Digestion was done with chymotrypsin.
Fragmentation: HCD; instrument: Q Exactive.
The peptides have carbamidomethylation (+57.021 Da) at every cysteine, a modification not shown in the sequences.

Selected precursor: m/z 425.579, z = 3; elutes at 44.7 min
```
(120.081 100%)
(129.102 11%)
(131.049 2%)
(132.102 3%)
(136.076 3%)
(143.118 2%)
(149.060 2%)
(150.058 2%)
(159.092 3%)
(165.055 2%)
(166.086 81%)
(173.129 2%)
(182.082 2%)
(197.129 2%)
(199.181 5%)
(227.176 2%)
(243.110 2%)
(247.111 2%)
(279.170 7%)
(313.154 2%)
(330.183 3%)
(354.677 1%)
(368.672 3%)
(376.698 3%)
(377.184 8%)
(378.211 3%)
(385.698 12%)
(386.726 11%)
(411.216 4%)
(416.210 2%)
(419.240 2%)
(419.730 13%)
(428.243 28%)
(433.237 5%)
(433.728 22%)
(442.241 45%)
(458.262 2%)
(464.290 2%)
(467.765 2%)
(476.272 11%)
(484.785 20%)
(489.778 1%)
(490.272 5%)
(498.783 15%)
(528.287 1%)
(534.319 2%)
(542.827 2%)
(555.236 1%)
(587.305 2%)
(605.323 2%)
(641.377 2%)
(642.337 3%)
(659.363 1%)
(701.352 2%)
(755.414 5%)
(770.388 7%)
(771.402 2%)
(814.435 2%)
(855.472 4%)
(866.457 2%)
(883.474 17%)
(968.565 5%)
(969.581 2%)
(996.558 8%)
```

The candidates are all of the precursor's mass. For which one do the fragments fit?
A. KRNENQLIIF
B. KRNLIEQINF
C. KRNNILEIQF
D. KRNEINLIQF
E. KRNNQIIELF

Choice A (KRNENQLIIF). Matched b and y fragment ions: 10 for A, 1 for B, 1 for C, 5 for D and 4 for E.

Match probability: 0.99
Labelled peaks: y1 = 166.086, y2 = 279.170, b4 = 528.287, b5 = 642.337, b6 = 770.388, b6^2 = 385.698, b7 = 883.474, b7^2 = 442.241, b8 = 996.558, b8^2 = 498.783, b5-17^2 = 313.154, b6-17^2 = 377.184, b7-18^2 = 433.237, b7-17^2 = 433.728, b8-18^2 = 489.778, b8-17^2 = 490.272, a8 = 968.565, int. LI-28 = 199.181, int. LI = 227.176, int. NQ = 243.110, Imm-F = 120.081